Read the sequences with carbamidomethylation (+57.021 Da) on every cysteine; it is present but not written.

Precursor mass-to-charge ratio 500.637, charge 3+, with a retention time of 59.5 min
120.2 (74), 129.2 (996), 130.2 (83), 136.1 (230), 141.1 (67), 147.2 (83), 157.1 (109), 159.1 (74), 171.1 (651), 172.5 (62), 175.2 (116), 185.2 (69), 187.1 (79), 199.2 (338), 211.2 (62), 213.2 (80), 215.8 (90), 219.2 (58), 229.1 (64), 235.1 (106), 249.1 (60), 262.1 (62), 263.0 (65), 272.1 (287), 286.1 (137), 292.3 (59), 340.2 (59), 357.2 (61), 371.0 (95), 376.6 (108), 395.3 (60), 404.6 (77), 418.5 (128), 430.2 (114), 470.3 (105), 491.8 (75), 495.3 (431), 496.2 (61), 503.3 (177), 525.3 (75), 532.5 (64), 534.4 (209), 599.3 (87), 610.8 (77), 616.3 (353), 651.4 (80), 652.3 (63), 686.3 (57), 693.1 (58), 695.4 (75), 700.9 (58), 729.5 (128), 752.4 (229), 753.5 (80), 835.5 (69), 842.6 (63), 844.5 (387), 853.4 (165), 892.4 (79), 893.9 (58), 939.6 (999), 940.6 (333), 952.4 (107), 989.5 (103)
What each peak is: 939.6 = y9; 171.1 = a2; 616.3 = y6; 199.2 = b2; 940.6 = y9 isotope; 136.1 = imm. Y; 534.4 = y10++; 729.5 = y7; 175.2 = y1; 430.2 = y4; 157.1 = y1-H2O; 470.3 = y9++; 215.8 = y4++; 599.3 = y6-NH3; 651.4 = y12++; 842.6 = y8; 700.9 = y13++
Rank 1: VVAYKPLLDAAIAR (very strong, 99%)
PTMs: none
Chemical formula: C70H118N18O18
Explained intensity: 42%
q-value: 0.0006
Measured neutral mass: 1498.889 Da
Residues whose order the peaks leave open: A3-Y4, D9-A10, A11-A13

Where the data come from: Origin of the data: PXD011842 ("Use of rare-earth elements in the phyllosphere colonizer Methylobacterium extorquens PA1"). The sample comes from Methylorubrum extorquens PA1. For digestion, trypsin was used. Tandem mass spectra were obtained on Orbitrap Fusion by means of HCD fragmentation. Fragment tolerance: 0.5 m/z.